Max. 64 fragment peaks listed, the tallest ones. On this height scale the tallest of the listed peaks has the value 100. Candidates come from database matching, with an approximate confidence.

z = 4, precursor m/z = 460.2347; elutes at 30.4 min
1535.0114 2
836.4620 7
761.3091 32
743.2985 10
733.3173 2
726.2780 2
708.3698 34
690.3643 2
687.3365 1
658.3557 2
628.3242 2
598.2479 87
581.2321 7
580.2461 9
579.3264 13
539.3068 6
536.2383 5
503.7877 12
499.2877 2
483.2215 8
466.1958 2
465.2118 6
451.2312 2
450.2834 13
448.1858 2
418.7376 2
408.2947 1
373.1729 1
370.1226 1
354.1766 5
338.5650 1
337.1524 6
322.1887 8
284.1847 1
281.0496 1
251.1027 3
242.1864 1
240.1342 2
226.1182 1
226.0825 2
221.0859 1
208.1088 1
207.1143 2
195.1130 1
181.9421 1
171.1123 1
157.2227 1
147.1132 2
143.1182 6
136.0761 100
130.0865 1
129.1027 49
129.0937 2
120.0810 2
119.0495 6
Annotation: 120.0810 is immonium F, 129.1027 is y1-H2O, 130.0865 is y1-NH3, 136.0761 is immonium Y, 143.1182 is internal-GL-CO, 147.1132 is y1, 171.1123 is internal-GL, 226.0825 is b2, 242.1864 is internal-LK, 337.1524 is b3-NH3, 354.1766 is b3, 373.1729 is internal-KED, 418.7376 is y6++, 450.2834 is y3, 465.2118 is b4-H2O, 466.1958 is b4-NH3, 483.2215 is b4, 503.7877 is y8++, 536.2383 is internal-KEDY, 539.3068 is y9++, 579.3264 is y4, 598.2479 is b5, 690.3643 is y5-H2O, 708.3698 is y5, 733.3173 is a6, 743.2985 is b6-H2O, 761.3091 is b6, 836.4620 is y6
Shortlist: {"(-17.03)-QNKEDYAGLKEEFRK": "99%"}
Modifications: cyclisation to pyroglutamate on the N-terminus
Theoretical neutral mass: 1836.9006 Da
Mass error: +4.9 ppm
Cleavages seen: 11 of 14
Neutral mass: 1836.910 Da
Residues whose order the peaks leave open: Q1-N2, G8-L9, F13-R14

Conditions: The analysed material came from Homo sapiens. Fragment ions were generated by HCD.